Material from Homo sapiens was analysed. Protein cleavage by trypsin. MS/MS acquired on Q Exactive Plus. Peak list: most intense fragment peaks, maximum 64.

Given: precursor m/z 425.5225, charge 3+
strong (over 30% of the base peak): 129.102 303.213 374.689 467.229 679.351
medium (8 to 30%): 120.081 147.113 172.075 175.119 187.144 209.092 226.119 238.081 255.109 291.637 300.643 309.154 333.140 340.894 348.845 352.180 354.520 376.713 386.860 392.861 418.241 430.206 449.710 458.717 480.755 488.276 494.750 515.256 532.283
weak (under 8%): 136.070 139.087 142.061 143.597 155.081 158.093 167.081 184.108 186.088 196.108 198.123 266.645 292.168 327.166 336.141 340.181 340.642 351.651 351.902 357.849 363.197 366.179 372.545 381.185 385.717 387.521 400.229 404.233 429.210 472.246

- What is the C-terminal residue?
  Arginine (R)

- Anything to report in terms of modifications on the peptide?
  Yes, this peptide carries phosphorylation on S5.

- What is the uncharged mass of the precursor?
  First m/z − 1.00728, then × 3: 1273.546 Da.

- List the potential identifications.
  - DKGQS[+79.9663]FNDKR (prob. 99%)

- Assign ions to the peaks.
  imm(F) 120.081
y2-NH3^2+ 143.597
y1-NH3 158.093
y1 175.119
b2-H2O 226.119
y4^2+ 266.645
y2 303.213
y5^2+ 340.181
y6-H3PO4^2+ 374.689
precursor-H3PO4^3+ 392.861
y3-H2O 400.229
y3 418.241
b4 429.210
y8-H3PO4^2+ 467.229
y4-NH3 515.256
y4 532.283
y5 679.351

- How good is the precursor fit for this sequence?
  We calculate m/z 425.5224, so the error is +0.3 ppm.